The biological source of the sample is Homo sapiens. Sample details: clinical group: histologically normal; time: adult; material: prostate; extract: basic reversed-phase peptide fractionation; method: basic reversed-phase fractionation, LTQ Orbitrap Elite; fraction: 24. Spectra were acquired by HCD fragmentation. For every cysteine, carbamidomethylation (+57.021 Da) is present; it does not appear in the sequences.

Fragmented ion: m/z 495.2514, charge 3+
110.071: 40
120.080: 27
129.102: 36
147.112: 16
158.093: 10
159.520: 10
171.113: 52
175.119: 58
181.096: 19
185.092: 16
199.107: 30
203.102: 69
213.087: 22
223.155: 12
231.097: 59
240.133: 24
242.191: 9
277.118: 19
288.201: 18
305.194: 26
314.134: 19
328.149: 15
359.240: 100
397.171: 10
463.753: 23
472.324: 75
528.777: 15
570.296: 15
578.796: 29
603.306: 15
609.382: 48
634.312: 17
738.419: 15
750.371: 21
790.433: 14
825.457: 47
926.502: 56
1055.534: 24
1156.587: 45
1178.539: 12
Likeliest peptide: PTETETSEHIAIR
Probability correct: 99%
Molecular formula: C62H102N18O24
Calculated monoisotopic mass: 1482.7314 Da
Precursor error: +0.6 ppm
Explained intensity: 78%
Organism: Homo sapiens
Ion assignments: 359.240 is y3+; 472.324 is y4+; 203.102 is TE-CO internal; 231.097 is TE internal; 175.119 is y1+; 926.502 is y8+; 171.113 is a2+; 609.382 is y5+; 825.457 is y7+; 1156.587 is y10+; 110.071 is immonium H; 199.107 is b2+; 578.796 is y10++; 305.194 is y5++; 1055.534 is y9+; 463.753 is y8++; 213.087 is TE-H2O internal; 181.096 is b2-H2O+; 288.201 is y2+; 634.312 is y11-H2O++; 570.296 is y10-NH3++; 328.149 is b3+; 738.419 is y6+; 1178.539 is b11-H2O+; 158.093 is y1-NH3+